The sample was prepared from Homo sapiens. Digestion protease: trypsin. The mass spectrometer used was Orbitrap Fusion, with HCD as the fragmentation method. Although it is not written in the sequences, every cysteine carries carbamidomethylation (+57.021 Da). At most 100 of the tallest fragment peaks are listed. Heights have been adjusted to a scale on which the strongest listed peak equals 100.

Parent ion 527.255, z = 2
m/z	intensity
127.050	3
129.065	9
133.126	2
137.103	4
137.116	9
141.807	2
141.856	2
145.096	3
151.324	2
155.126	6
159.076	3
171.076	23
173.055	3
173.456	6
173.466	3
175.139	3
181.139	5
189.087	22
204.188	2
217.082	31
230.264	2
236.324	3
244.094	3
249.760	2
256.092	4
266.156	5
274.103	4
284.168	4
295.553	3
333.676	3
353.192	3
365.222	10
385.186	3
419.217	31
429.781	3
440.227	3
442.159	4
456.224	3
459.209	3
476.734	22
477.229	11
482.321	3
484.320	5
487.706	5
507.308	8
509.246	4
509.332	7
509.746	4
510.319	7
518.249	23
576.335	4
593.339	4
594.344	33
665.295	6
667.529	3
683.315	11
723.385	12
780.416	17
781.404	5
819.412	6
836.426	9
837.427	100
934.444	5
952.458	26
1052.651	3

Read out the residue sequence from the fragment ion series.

With a charge of 2+, the precursor at m/z 527.255 amounts to 1052.495 Da as a neutral molecule.

Reading from the C-terminal end, the y series starts at water plus a proton (19.018):
y1 155.126: +136.108 = K(+8.01)
y2 284.168: +129.042 = E
y? 507.308: +223.140 = an unassigned stretch
y? 594.344: +87.036 = S
y? 723.385: +129.041 = E
y? 780.416: +57.031 = G
y? 837.427: +57.011 = G
y? 952.458: +115.031 = D
From the end of the y ladder to the whole peptide (MH+): 101.04 = T

For the b series, read from the N-terminus and start from a proton (1.007):
b2 217.082: +216.075 = tentatively D + T, or E + S, order unknown
b3 274.103: +57.021 = G

These singly charged ions give only part of the sequence: TDGGES(223.140 Da)EK(+8.01).

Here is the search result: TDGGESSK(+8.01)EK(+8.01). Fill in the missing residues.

- SK(+8.01): calculated 223.141, observed 223.140
Peptide mass: 1052.496 Da (calculated).

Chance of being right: 99%
Matched peaks:
- 137.116: y1-H2O
- 155.126: y1
- 173.055: internal-DG
- 189.087: a2
- 217.082: b2
- 244.094: internal-GGE
- 256.092: b3-H2O
- 266.156: y2-H2O
- 274.103: b3
- 284.168: y2
- 353.192: y6-H2O^2
- 419.217: y8^2
- 442.159: b5-H2O
- 476.734: y9^2
- 507.308: y4
- 518.249: precursor-H2O^2
- 576.335: y5-H2O
- 594.344: y5
- 723.385: y6
- 780.416: y7
- 819.412: y8-H2O
- 837.427: y8
- 934.444: y9-H2O
- 952.458: y9